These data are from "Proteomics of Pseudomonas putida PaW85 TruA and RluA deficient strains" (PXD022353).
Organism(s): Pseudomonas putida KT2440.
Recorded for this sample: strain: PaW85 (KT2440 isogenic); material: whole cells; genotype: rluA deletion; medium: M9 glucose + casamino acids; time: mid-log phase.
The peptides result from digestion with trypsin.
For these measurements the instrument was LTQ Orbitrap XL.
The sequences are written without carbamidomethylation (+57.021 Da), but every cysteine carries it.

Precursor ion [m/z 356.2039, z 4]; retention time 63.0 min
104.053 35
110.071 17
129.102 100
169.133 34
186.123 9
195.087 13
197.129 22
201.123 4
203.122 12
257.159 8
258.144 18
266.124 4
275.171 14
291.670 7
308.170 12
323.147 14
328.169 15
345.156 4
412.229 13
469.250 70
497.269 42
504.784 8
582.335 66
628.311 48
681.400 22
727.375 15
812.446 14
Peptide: LDGKPVMVIGHQK
Chance of being right: 99%
Mods: none
Chemical formula: C63H108N18O17S
Theoretical neutral mass: 1420.7861 Da
Protein's organism: Pseudomonas putida
Labelled peaks:
104.053	imm. M
110.071	imm. H
129.102	y1-H2O
169.133	internal PV-CO
186.123	internal GK
195.087	internal GH
197.129	internal PV
201.123	a2
257.159	y2-H2O
258.144	a3
266.124	internal HQ
275.171	y2
291.670	y5++
308.170	internal IGH
323.147	internal GHQ
328.169	internal PVM
412.229	y3
469.250	y4
497.269	b10-NH3++
504.784	y9++
582.335	y5
681.400	y6
812.446	y7